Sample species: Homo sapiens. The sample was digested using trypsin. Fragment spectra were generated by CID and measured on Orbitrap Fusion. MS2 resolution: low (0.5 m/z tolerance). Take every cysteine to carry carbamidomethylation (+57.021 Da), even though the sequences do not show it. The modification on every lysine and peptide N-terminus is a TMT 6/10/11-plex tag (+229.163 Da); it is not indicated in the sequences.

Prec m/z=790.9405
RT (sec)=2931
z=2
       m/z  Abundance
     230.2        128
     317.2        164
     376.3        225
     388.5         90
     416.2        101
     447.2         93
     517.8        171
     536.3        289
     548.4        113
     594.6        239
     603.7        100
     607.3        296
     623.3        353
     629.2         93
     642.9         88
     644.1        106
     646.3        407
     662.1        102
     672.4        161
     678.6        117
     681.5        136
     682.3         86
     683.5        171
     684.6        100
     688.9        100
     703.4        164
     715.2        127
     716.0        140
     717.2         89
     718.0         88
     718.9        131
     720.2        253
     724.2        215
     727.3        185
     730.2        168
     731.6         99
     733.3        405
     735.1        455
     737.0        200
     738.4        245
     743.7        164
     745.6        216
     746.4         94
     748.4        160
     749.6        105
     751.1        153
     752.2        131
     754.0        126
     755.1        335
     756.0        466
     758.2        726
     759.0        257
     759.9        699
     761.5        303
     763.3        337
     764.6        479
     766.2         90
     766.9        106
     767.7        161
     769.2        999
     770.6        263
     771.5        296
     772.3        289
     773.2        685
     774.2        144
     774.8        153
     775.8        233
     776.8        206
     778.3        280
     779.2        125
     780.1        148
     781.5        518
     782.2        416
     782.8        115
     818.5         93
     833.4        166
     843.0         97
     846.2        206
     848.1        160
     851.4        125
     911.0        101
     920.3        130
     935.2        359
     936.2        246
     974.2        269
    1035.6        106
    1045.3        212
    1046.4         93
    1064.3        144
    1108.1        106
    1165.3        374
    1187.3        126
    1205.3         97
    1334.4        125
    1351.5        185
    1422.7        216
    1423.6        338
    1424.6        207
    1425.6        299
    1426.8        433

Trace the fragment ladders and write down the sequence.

Converting the precursor at m/z 790.9405 (2+) to neutral mass gives 1579.866 Da.

We read the y series from the C-terminus, starting from water plus a proton (19.018):
y1 376.3: +357.3 = K(+229.16)
y2 536.3: +160.0 = C(+57.02)
y3 607.3: +71.0 = A
y4 735.1: +127.8 = Q
y6 935.2: +200.1 = possibly A + E, or L/I + S, or T + V (order not shown)
y7 1064.3: +129.1 = E
y8 1165.3: +101.0 = T
Step from the final y ion to the whole peptide (MH+): 415.6 = possibly W, or A + D, or E + G, or S + V, after taking off the terminal +229.16 (order not shown)

b ladder as read from the N-terminus, with a proton (1.007) as the base:
b1 317.2: +316.2 = S with the terminal +229.16
b2 416.2: +99.0 = V
b4 646.3: +230.1 = possibly D + D, or E + T, or M + V (order not shown)
b5 733.3: +87.0 = S
b(n) 1045.3: +312.0 = tentatively R + R
Subtract the last b ion from the whole peptide (MH+, less water): 517.6 = possibly C(+57.02) + K(+229.16) (order not shown)

Given the precursor mass, the b ion at 733.3 and the y ion at 735.1 break bonds that are 113.5 apart: L/I

We match the spectrum to SVTESLQACK, calculated mass 1579.865 Da. Telling L from I takes more than these masses.

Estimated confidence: probable
Other possibilities: SVTESIQACK - outside chance
Labelled peaks, taking the likeliest candidate: {"p-H2O(2+)": 781.5, "y4": 735.1, "b4": 646.3, "b5": 733.3, "y8": 1165.3, "y6": 935.2, "y3": 607.3, "y2": 536.3, "y6+i": 936.2, "y1": 376.3, "b8": 1045.3, "b1": 317.2, "y7": 1064.3, "b2": 416.2, "b8+i": 1046.4}